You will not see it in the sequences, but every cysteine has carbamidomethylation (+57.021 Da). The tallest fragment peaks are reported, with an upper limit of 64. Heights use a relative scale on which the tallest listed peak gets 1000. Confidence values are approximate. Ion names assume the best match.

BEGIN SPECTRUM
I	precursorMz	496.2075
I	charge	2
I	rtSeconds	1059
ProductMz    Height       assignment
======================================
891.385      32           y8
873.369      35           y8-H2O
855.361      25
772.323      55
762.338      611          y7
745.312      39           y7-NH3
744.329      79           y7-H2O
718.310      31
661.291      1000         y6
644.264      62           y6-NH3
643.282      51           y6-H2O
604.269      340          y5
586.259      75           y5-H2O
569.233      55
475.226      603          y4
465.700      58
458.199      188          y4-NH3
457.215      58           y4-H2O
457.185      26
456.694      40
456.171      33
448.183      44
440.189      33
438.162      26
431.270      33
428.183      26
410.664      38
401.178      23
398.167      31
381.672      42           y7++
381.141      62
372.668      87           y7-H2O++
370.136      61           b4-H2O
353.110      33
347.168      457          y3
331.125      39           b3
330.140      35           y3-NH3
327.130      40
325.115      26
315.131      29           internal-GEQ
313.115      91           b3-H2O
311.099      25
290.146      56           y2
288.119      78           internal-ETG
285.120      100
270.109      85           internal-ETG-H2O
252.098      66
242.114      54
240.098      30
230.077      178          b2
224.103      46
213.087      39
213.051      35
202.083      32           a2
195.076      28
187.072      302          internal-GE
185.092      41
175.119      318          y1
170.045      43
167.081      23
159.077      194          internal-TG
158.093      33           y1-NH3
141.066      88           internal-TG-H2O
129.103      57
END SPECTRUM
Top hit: [Carbamyl]-GETGEQGDR
Match probability: 0.99
Matched intensity: 80%
Bond coverage: 8 of 8
Species: Homo sapiens
Measured neutral mass: 990.400 Da
Residues whose order the peaks leave open: none

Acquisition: The sample was obtained from Homo sapiens. Recorded for this sample: clinical group: histologically normal; time: fetal; material: placenta; extract: basic reversed-phase peptide fractionation; method: basic reversed-phase fractionation, LTQ Orbitrap Elite; fraction: 10. Protein digestion was performed with trypsin. These are HCD spectra.